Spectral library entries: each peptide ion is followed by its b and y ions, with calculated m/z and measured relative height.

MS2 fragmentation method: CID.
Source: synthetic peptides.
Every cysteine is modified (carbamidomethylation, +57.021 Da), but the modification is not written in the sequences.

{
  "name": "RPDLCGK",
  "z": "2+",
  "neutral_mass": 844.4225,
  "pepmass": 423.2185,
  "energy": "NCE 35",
  "mz_values": [147.1128, 204.1343, 239.1281, 254.1611, 345.1680, 350.1658, 364.1649, 369.1881, 477.2490, 482.2722, 592.2759, 642.3028, 689.3287, 699.3243],
  "intensity_values": [5, 10, 3, 20, 14, 3, 10, 94, 100, 12, 22, 22, 11, 25],
  "annotation": ["y1", "y2", "y4²⁺", "b2", "y6²⁺", "b6²⁺", "y3", "b3", "y4", "b4", "y5", "b5", "y6", "b6"]
}

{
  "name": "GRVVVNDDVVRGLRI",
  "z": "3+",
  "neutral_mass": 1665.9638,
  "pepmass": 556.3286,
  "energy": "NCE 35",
  "mz_values": [157.1028, 201.1472, 214.1299, 256.1712, 288.2030, 307.7085, 313.1927, 313.1983, 357.2427, 370.7061, 401.2871, 406.7769, 412.2667, 428.2196, 458.3085, 464.2903, 477.7538, 511.3351, 521.8038, 527.2880, 578.8253, 605.3386, 614.4097, 625.3780, 628.3595, 633.8493, 677.8937, 690.3913, 713.4781, 727.4279, 740.4050, 768.4419, 805.4785, 812.5465, 855.4319, 927.5734, 954.5003, 1042.6003, 1053.5687, 1266.6913],
  "intensity_values": [1, 1, 3, 1, 1, 1, 2, 2, 1, 1, 1, 96, 5, 2, 10, 100, 1, 6, 2, 2, 4, 6, 1, 4, 18, 2, 15, 10, 1, 22, 55, 45, 1, 1, 61, 1, 5, 1, 1, 1],
  "annotation": ["b3²⁺", "y3²⁺", "b2", "b5²⁺", "y2", "y5²⁺", "b6²⁺", "b3", "y6²⁺", "b7²⁺", "y3", "y7²⁺", "b4", "b8²⁺", "y4", "y8²⁺", "b9²⁺", "b5", "y9²⁺", "b10²⁺", "y10²⁺", "b11²⁺", "y5", "b6", "y11²⁺", "b12²⁺", "y12²⁺", "b13²⁺", "y6", "y13²⁺", "b7", "b14²⁺", "y14²⁺", "y7", "b8", "y8", "b9", "y9", "b10", "b12"]
}

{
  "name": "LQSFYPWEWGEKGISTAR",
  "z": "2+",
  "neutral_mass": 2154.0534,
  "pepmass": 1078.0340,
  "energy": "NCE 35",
  "mz_values": [329.1819, 347.2037, 434.2358, 459.7538, 476.2504, 547.3198, 552.7935, 604.3413, 617.3148, 639.3137, 710.3544, 732.4363, 736.3665, 758.8808, 776.3670, 804.8777, 840.4125, 861.4197, 861.4789, 904.9358, 913.9467, 918.5003, 922.4457, 957.4626, 990.9781, 1021.4919, 1051.4884, 1104.5796, 1233.6222, 1237.5676, 1294.5891, 1419.7015, 1423.6317, 1516.7543, 1551.7267, 1608.7482, 1679.8176, 1721.8323, 1808.8643, 1826.8860, 1913.9181, 1980.9491],
  "intensity_values": [1, 1, 3, 1, 1, 1, 1, 9, 1, 1, 1, 8, 1, 18, 1, 1, 13, 3, 3, 1, 8, 18, 1, 22, 1, 2, 4, 29, 11, 2, 1, 6, 2, 100, 2, 1, 9, 6, 1, 2, 5, 1],
  "annotation": ["b3", "y3", "y4", "y9²⁺", "b4", "y5", "y10²⁺", "y6", "y11²⁺", "b5", "y12²⁺", "y7", "b6", "y13²⁺", "b12²⁺", "b13²⁺", "y14²⁺", "b14²⁺", "y8", "b15²⁺", "y15²⁺", "y9", "b7", "y16²⁺", "b17²⁺", "y17²⁺", "b8", "y10", "y11", "b9", "b10", "y12", "b11", "y13", "b12", "b13", "y14", "b14", "b15", "y15", "y16", "b17"]
}

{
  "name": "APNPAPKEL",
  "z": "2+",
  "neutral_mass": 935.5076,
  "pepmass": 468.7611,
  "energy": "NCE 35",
  "mz_values": [132.1019, 169.0972, 261.1445, 279.1683, 283.1401, 327.6947, 338.6925, 380.1928, 384.7162, 389.2395, 403.2138, 433.2425, 451.2299, 486.2922, 548.2827, 557.3293, 654.3821, 676.3777, 768.4250, 805.4203, 865.4778],
  "intensity_values": [1, 8, 2, 1, 15, 13, 2, 4, 47, 6, 23, 52, 36, 39, 1, 9, 100, 13, 27, 4, 1],
  "annotation": ["y1", "b2", "y2", "y5²⁺", "b3", "y6²⁺", "b7²⁺", "b4", "y7²⁺", "y3", "b8²⁺", "y8²⁺", "b5", "y4", "b6", "y5", "y6", "b7", "y7", "b8", "y8"]
}

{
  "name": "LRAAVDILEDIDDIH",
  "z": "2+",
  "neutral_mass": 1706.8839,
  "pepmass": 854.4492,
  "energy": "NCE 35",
  "mz_values": [269.1608, 270.1924, 341.2296, 370.2267, 384.1878, 412.2667, 426.7687, 485.2298, 491.2900, 499.2147, 511.3351, 548.8035, 599.2853, 605.3455, 612.2988, 626.3621, 662.8590, 684.3381, 720.3724, 727.3257, 739.4461, 776.9145, 797.9072, 856.3683, 969.4524, 981.5728, 1082.5364, 1096.5997, 1197.5634, 1209.6837, 1296.6318, 1324.7107, 1367.6689, 1438.7061, 1439.7377, 1552.8217],
  "intensity_values": [13, 4, 1, 1, 11, 2, 1, 1, 1, 9, 9, 4, 1, 1, 25, 70, 2, 1, 10, 17, 31, 2, 3, 1, 14, 37, 33, 70, 8, 17, 2, 29, 2, 5, 100, 98],
  "annotation": ["y2", "b2", "b3", "b7²⁺", "y3", "b4", "b8²⁺", "y8²⁺", "b9²⁺", "y4", "b5", "b10²⁺", "y10²⁺", "b11²⁺", "y5", "b6", "b12²⁺", "y12²⁺", "b13²⁺", "y6", "b7", "b14²⁺", "y14²⁺", "y7", "y8", "b9", "y9", "b10", "y10", "b11", "y11", "b12", "y12", "y13", "b13", "b14"]
}

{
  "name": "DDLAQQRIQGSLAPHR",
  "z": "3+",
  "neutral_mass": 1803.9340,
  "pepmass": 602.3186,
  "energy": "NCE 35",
  "mz_values": [175.1190, 205.1190, 231.0612, 240.6375, 297.1795, 312.1779, 340.6956, 344.1452, 369.2063, 409.2306, 414.2039, 415.1823, 433.2356, 470.7460, 480.2677, 489.7776, 534.7753, 543.2409, 563.2860, 567.8282, 593.3518, 606.8020, 631.8574, 663.3441, 671.2995, 680.3839, 695.8867, 698.8626, 731.4053, 737.4053, 747.3890, 787.9473, 815.9185, 827.4006, 845.4608, 865.4639, 940.4847, 978.5479, 1068.5432, 1125.5647, 1212.5967, 1325.6808, 1396.7179],
  "intensity_values": [1, 1, 4, 1, 1, 1, 1, 22, 4, 38, 14, 23, 5, 10, 33, 9, 22, 9, 9, 37, 14, 2, 36, 10, 5, 7, 100, 27, 93, 39, 1, 15, 7, 10, 1, 21, 10, 3, 2, 1, 1, 1, 1],
  "annotation": ["y1", "y3²⁺", "b2", "y4²⁺", "y5²⁺", "y2", "y6²⁺", "b3", "y7²⁺", "y3", "b7²⁺", "b4", "y8²⁺", "b8²⁺", "y4", "y9²⁺", "b9²⁺", "b5", "b10²⁺", "y10²⁺", "y5", "b11²⁺", "y11²⁺", "b12²⁺", "b6", "y6", "y12²⁺", "b13²⁺", "y13²⁺", "y7", "b14²⁺", "y14²⁺", "b15²⁺", "b7", "y15²⁺", "y8", "b8", "y9", "b9", "b10", "b11", "b12", "b13"]
}